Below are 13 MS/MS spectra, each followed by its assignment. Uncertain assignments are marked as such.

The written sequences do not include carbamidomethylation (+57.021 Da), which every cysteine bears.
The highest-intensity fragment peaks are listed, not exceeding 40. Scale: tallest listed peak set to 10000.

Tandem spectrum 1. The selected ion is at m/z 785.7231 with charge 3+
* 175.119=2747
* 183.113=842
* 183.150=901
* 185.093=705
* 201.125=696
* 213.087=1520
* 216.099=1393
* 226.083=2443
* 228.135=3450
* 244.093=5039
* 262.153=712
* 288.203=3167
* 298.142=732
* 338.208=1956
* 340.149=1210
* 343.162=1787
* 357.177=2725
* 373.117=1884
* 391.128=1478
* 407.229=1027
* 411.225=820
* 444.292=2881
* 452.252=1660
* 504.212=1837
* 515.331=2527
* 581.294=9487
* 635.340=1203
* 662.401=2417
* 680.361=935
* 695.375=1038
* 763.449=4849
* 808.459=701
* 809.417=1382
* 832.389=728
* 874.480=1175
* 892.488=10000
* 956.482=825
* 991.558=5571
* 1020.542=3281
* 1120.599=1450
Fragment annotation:
- y7+, 695.38
- y8+, 808.46
- y10+, 1020.54
- b3+, 391.13
- b4+, 504.21
- b7+, 832.39
- b3-H2O+, 373.12
Candidates, best first:
1. [Formyl]-M[Oxidation]SQISQIQDLFPDLGSGFISK, very low, 35%

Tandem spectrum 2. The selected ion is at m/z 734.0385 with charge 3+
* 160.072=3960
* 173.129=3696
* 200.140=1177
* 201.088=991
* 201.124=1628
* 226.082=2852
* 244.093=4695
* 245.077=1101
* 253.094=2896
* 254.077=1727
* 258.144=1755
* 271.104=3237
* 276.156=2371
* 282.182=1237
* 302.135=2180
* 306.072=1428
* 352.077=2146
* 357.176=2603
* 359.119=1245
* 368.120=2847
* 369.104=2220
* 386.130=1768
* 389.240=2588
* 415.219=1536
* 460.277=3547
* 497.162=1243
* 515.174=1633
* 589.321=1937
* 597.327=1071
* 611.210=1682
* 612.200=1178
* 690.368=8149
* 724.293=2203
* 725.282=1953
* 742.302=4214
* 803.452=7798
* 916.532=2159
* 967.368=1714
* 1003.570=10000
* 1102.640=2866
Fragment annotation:
- y2+, 276.16
- y3+, 389.24
- y4+, 460.28
- y5+, 589.32
- y6+, 690.37
- y7+, 803.45
- y8+, 916.53
- y9+, 1003.57
- y10+, 1102.64
- b2+, 271.10
- b3+, 386.13
- b4+, 515.17
- b6+, 742.30
- y2-H2O+, 258.14
- b2-H2O+, 253.09
- b2-NH3+, 254.08
- b3-H2O+, 368.12
- b3-NH3+, 369.10
- b4-H2O+, 497.16
- b5-H2O+, 611.21
- b6-H2O+, 724.29
- b6-NH3+, 725.28
- b8-H2O+, 967.37
- internal-SI-CO, 173.13
- internal-EA, 201.09
- internal-SI, 201.12
- internal-QD, 244.09
- internal-DE, 245.08
- internal-TEA, 302.14
- internal-ENI, 357.18
- internal-DEN, 359.12
- internal-LTEA, 415.22
Candidates, best first:
1. [Formyl]-NQDENIDQLVSILTEALEK, medium, 80%

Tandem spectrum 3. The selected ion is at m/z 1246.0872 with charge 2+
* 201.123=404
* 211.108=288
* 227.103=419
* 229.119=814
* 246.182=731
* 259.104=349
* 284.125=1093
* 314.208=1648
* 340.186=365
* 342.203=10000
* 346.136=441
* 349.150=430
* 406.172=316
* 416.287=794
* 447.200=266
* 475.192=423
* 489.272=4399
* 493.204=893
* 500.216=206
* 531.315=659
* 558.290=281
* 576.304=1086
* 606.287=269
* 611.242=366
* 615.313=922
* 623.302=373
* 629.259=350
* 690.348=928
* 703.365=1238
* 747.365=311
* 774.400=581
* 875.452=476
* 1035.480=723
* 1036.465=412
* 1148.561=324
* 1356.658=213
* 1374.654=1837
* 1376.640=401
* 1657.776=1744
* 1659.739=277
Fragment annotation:
- y2+, 246.18
- y4+, 416.29
- y5+, 531.32
- y7+, 703.37
- y8+, 774.40
- y9+, 875.45
- y10+, 1035.48
- y11+, 1148.56
- y13+, 1374.65
- y16+, 1657.78
- b2+, 229.12
- b3+, 342.20
- b4+, 489.27
- b5+, 576.30
- b7+, 690.35
- b8+, 747.37
- y13-H2O+, 1356.66
- b2-H2O+, 211.11
- b5-H2O+, 558.29
- b6-H2O+, 615.31
- a2+, 201.12
- a3+, 314.21
- internal-EP, 227.10
- internal-SGGG, 259.10
- internal-PGE, 284.13
- internal-PEI, 340.19
- internal-FSGG, 349.15
- internal-PEIC, 500.22
- internal-PGEPEI, 623.30
Candidates, best first:
1. [Formyl]-TVIFSGGGSPGEPEICTAGDDGLVK, fairly high, 90%
Mods: formylation on the N-terminus | Mass error: +0.6 ppm | Intensity explained: 88% | Protein match: PRO11 (pro11, A0A8S8ZGG8)

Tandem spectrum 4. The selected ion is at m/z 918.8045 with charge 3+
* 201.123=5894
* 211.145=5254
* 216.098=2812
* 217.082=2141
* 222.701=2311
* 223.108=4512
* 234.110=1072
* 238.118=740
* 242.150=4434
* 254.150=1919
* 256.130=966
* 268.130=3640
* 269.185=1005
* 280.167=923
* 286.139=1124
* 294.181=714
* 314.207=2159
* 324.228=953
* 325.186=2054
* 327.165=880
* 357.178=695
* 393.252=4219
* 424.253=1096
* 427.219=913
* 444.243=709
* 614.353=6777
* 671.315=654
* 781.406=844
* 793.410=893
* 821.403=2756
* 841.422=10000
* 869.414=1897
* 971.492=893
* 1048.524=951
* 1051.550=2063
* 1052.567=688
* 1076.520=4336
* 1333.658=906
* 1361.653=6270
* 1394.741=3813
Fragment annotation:
- y2+, 294.18
- y7+, 821.40
- y10+, 1076.52
- y13+, 1361.65
- b6+, 671.32
- b8+, 841.42
- b10+, 1051.55
- internal-APS-H2O, 238.12
- internal-APS, 256.13
- internal-PST-H2O, 268.13
- internal-PST, 286.14
- internal-ILS, 314.21
- internal-LPI, 324.23
- internal-SAAP, 327.17
- internal-APST, 357.18
- internal-TPVE, 427.22
Candidates, best first:
1. LGHSEFGLPILSAAPSTPGTPVES[Formyl]SFK, very low, 20%
2. LGHSEFGLPILSAAPSTPGTPVESS[Formyl]FK, very low, 20%

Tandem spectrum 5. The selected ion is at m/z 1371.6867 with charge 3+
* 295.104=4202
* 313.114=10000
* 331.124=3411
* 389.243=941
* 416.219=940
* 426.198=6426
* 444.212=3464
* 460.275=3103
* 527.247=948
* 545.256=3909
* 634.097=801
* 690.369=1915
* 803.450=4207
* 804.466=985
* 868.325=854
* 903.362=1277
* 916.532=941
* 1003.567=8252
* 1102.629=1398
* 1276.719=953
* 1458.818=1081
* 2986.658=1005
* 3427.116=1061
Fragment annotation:
- y3+, 389.24
- y4+, 460.28
- y6+, 690.37
- y7+, 803.45
- y8+, 916.53
- y9+, 1003.57
- y10+, 1102.63
- y13+, 1458.82
- b3+, 331.12
- b4+, 444.21
- b5+, 545.26
- b8+, 903.36
- b3-H2O+, 313.11
- b4-H2O+, 426.20
- b5-H2O+, 527.25
Candidates, best first:
1. [Formyl]-SQSLTNDELLNAAGEELKNQDENIDQLVSILTEALEK, low, 40%

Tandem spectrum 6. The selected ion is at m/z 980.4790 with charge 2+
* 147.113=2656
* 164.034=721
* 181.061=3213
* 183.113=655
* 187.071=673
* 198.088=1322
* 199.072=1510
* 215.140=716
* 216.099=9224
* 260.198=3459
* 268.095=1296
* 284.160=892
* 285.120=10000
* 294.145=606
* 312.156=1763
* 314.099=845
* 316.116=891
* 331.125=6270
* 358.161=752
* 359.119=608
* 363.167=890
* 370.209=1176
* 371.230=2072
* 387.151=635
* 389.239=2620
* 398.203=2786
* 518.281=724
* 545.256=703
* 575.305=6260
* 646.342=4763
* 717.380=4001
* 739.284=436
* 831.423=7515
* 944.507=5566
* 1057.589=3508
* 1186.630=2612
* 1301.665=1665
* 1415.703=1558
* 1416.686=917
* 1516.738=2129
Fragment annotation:
- y1+, 147.11
- y2+, 260.20
- y3+, 389.24
- y4+, 518.28
- y5+, 575.31
- y6+, 646.34
- y7+, 717.38
- y8+, 831.42
- y9+, 944.51
- y10+, 1057.59
- y11+, 1186.63
- y12+, 1301.67
- y13+, 1415.70
- b2+, 216.10
- b3+, 331.13
- b5+, 545.26
- y3-H2O+, 371.23
- b2-H2O+, 198.09
- b2-NH3+, 199.07
- b3-NH3+, 314.10
- internal-GE, 187.07
- internal-LT, 215.14
- internal-GEE, 316.12
- internal-DEL, 358.16
- internal-NDE, 359.12
- internal-LNAA, 370.21
- internal-AGEE, 387.15
Candidates, best first:
1. SQS[Formyl]LTNDELLNAAGEELK, medium, 75%
2. SQSLT[Formyl]NDELLNAAGEELK, very low, 15%
Protein match: Uncharacterized protein (SMACR_05559, A0A8S8ZTV1)

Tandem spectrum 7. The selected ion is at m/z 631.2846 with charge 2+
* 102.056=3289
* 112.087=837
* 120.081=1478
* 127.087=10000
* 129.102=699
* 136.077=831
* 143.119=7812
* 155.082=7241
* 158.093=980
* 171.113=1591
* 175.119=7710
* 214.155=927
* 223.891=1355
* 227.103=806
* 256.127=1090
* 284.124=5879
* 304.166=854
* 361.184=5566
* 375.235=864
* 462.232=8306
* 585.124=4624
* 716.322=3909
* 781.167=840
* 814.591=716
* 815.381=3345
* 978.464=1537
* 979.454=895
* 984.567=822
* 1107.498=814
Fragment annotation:
- y1+, 175.12
- y3+, 375.24
- y6+, 716.32
- y8+, 978.46
- y9+, 1107.50
- b2+, 155.08
- b3+, 284.12
- y1-NH3+, 158.09
- a2+, 127.09
- a3+, 256.13
- internal-PE, 227.10
- imm. E, 102.06
- imm. R-NH3, 112.09
- imm. Y, 136.08
Candidates, best first:
1. GPEYVED[Dehydrated]DSIR, low, 40%
2. GPEYVEDD[Dehydrated]SIR, low, 40%
3. GPEYVE[Dehydrated]DDSIR, very low, 5%
Protein match: Biotin carboxylase (SMACR_09567, A0A8S8ZG96)

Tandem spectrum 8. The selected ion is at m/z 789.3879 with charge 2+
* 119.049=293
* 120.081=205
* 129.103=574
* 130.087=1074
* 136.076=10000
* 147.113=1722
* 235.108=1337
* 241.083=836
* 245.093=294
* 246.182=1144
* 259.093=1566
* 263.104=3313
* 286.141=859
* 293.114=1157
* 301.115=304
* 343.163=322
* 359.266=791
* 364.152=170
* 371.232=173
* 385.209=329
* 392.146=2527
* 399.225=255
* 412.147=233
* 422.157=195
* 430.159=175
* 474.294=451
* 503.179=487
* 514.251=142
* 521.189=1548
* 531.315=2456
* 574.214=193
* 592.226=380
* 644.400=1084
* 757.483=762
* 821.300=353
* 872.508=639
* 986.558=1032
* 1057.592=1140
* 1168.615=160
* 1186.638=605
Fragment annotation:
- y1+, 147.11
- y2+, 246.18
- y3+, 359.27
- y4+, 474.29
- y5+, 531.32
- y6+, 644.40
- y7+, 757.48
- y8+, 872.51
- y9+, 986.56
- y10+, 1057.59
- y11+, 1186.64
- b2+, 263.10
- b3+, 392.15
- b4+, 521.19
- b5+, 592.23
- b7+, 821.30
- y1-H2O+, 129.10
- y1-NH3+, 130.09
- y11-H2O+, 1168.62
- b2-H2O+, 245.09
- b4-H2O+, 503.18
- b5-H2O+, 574.21
- a2+, 235.11
- a3+, 364.15
- internal-EE-H2O, 241.08
- internal-EE, 259.09
- internal-LGD, 286.14
- internal-YE, 293.11
- internal-AND, 301.12
- internal-NDL, 343.16
- internal-GDIV, 385.21
- internal-DLLG, 399.23
- internal-YEE, 422.16
- internal-EAND, 430.16
- imm. Y, 136.08
Candidates, best first:
1. [Formyl]-AYEEANDLLGDIVK, medium, 80%

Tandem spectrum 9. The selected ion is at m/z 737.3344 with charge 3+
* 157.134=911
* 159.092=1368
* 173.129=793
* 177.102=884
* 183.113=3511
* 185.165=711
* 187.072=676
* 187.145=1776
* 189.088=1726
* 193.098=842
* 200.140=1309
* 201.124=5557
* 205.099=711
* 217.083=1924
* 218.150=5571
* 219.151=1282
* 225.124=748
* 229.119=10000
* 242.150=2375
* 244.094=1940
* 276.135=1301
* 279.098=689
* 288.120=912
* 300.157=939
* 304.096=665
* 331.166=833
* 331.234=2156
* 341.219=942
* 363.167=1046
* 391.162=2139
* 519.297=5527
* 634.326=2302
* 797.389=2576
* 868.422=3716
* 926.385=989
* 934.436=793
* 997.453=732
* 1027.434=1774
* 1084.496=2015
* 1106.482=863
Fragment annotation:
- y2+, 218.15
- y3+, 331.23
- y5+, 519.30
- y6+, 634.33
- y7+, 797.39
- y8+, 868.42
- y9+, 997.45
- y10+, 1084.50
- b2+, 229.12
- b3+, 300.16
- b9+, 926.39
- b10+, 1027.43
- y2-H2O+, 200.14
- a2+, 201.12
- internal-GF-CO, 177.10
- internal-DA, 187.07
- internal-SE-CO, 189.09
- internal-GF, 205.10
- internal-SE, 217.08
- internal-DAG, 244.09
- internal-AGF, 276.14
- internal-YD, 279.10
- internal-SEA, 288.12
- internal-DGM, 304.10
- internal-DAGF, 391.16
Candidates, best first:
1. IDAGFVEGDTVSEAYDGMIAK with a sodium ion in place of a proton (+21.982 Da) (unlocalised), fairly high, 90%
Protein match: Uncharacterized protein (SMACR_01282, A0A8S8ZXI4)

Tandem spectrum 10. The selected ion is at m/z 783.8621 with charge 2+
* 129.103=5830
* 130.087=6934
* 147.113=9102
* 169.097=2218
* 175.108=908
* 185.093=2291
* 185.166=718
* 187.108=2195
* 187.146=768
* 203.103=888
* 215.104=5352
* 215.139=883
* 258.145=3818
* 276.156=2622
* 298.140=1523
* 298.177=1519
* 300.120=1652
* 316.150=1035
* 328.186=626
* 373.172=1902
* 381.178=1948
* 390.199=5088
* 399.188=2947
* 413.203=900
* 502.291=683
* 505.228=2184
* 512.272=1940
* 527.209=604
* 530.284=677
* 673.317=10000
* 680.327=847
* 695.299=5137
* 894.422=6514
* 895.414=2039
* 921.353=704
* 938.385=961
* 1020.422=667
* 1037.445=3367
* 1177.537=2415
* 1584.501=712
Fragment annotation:
- y1+, 147.11
- y2+, 276.16
- y3+, 390.20
- y4+, 505.23
- y6+, 673.32
- y8+, 938.39
- y9+, 1037.45
- b2+, 215.10
- b3+, 316.15
- b5+, 530.28
- b8+, 894.42
- b11+, 1177.54
- y1-H2O+, 129.10
- y1-NH3+, 130.09
- y2-H2O+, 258.15
- y3-NH3+, 373.17
- y8-NH3+, 921.35
- y9-NH3+, 1020.42
- b3-H2O+, 298.14
- b4-H2O+, 399.19
- b5-H2O+, 512.27
- a2+, 187.11
- a5+, 502.29
- internal-PA, 169.10
- internal-TT-CO, 175.11
- internal-TT-H2O, 185.09
- internal-TL-CO, 187.15
- internal-TT, 203.10
- internal-TL, 215.14
- internal-PADNE, 527.21
Candidates, best first:
1. VDTTLVQDPADNEK with a sodium ion in place of a proton (+21.982 Da); the site is not settled, fairly high, 90%
Protein match: Uncharacterized protein (SMACR_01282, A0A8S8ZXI4)

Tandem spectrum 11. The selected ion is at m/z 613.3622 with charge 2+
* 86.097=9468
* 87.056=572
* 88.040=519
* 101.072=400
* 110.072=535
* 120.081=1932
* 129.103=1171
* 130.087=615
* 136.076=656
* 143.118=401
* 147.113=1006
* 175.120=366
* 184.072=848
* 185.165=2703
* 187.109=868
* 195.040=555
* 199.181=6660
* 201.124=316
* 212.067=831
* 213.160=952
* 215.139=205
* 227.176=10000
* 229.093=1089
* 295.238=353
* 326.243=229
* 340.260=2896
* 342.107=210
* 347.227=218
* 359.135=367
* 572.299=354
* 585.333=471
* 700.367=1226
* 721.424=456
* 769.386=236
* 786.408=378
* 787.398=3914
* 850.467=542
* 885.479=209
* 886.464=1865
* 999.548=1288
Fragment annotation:
- y1+, 147.11
- y3+, 347.23
- y6+, 572.30
- y8+, 700.37
- y9+, 787.40
- y10+, 886.46
- y11+, 999.55
- b2+, 227.18
- b3+, 340.26
- y1-H2O+, 129.10
- y1-NH3+, 130.09
- y9-H2O+, 769.39
- a2+, 199.18
- internal-LV-CO, 185.17
- internal-VS, 187.11
- internal-TV, 201.12
- internal-LV, 213.16
- internal-LLV, 326.24
- imm. L/I, 86.10
Candidates, best first:
1. ILLVSGAAD[Dehydrated]GTVK, fairly high, 85%
Mods: dehydration on D9 | Mass error: +1.7 ppm | Intensity explained: 79% | Protein match: PRO11 (pro11, A0A8S8ZGG8)

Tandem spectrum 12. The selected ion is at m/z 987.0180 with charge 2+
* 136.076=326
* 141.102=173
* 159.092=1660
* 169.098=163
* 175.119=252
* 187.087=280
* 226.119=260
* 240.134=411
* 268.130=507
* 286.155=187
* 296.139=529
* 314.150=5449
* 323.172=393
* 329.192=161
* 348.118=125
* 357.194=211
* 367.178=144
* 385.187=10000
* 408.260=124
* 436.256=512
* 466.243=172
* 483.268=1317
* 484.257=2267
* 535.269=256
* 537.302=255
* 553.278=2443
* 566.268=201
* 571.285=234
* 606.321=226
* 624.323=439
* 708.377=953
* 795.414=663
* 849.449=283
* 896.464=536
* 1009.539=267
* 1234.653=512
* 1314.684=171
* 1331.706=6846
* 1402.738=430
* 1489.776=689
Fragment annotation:
- y1+, 175.12
- y3+, 329.19
- y5+, 483.27
- y7+, 708.38
- y8+, 795.41
- y9+, 896.46
- y10+, 1009.54
- y12+, 1234.65
- y13+, 1331.71
- y14+, 1402.74
- y15+, 1489.78
- b2+, 314.15
- b3+, 385.19
- b4+, 484.26
- b5+, 571.29
- y13-NH3+, 1314.68
- b2-H2O+, 296.14
- b3-H2O+, 367.18
- b4-H2O+, 466.24
- b5-H2O+, 553.28
- b6-H2O+, 624.32
- a2+, 286.16
- a3+, 357.19
- internal-AP-CO, 141.10
- internal-AP, 169.10
- internal-PQ, 226.12
- internal-PPQ, 323.17
- internal-PPQL, 436.26
- internal-PPQLT, 537.30
- imm. W, 159.09
Candidates, best first:
1. [Formyl]-VWAVSAPPQLTSPQPGPGR, fairly high, 85%
Mods: formylation on the N-terminus | Mass error: +2.4 ppm | Intensity explained: 93% | Protein match: PRO11 (pro11, A0A8S8ZGG8)

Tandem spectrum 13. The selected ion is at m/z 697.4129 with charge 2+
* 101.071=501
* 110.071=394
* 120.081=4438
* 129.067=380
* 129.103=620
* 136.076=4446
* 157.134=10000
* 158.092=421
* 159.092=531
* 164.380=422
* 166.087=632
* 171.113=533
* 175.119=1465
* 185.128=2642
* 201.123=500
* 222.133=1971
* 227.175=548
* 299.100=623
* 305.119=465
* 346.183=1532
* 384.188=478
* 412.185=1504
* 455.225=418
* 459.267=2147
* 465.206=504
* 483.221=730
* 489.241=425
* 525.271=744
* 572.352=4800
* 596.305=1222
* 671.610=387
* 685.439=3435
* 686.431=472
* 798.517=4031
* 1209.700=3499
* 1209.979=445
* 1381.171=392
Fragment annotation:
- y1+, 175.12
- y3+, 346.18
- y4+, 459.27
- y5+, 572.35
- y6+, 685.44
- y7+, 798.52
- y12+, 1209.70
- b2+, 185.13
- b6+, 483.22
- b7+, 596.31
- y1-NH3+, 158.09
- b6-H2O+, 465.21
- a2+, 157.13
- a6+, 455.23
- internal-GL, 171.11
- internal-LS, 201.12
- internal-LL, 227.18
- internal-SD[Dehydrated]GG, 299.10
Candidates, best first:
1. ALSD[Dehydrated]GGLLILLNGR, medium, 80%
2. ALS[Dehydrated]DGGLLILLNGR, very low, 10%
Protein match: Biotin carboxylase (SMACR_09567, A0A8S8ZG96)

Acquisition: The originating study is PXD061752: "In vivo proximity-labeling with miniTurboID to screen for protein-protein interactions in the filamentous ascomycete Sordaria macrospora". Origin (species): Sordaria macrospora. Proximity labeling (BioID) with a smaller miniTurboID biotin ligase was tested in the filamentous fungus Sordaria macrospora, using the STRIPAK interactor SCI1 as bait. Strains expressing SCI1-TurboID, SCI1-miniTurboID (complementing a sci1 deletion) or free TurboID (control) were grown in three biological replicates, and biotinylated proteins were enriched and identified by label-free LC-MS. Mycelium grown 3 days in BMM, biotin pulse; lysis, Strep-Tactin affinity capture of biotinylated proteins, SDS-PAGE, in-gel trypsin digestion, C18 StageTips; nanoLC C18 on Q Exactive HF, data-dependent top10 HCD; MaxQuant LFQ. The peptides result from digestion with trypsin. For these measurements the instrument was Q Exactive HF. Peaks come from MaxQuant's processed lists, in which most multiply charged fragments are given as 1+.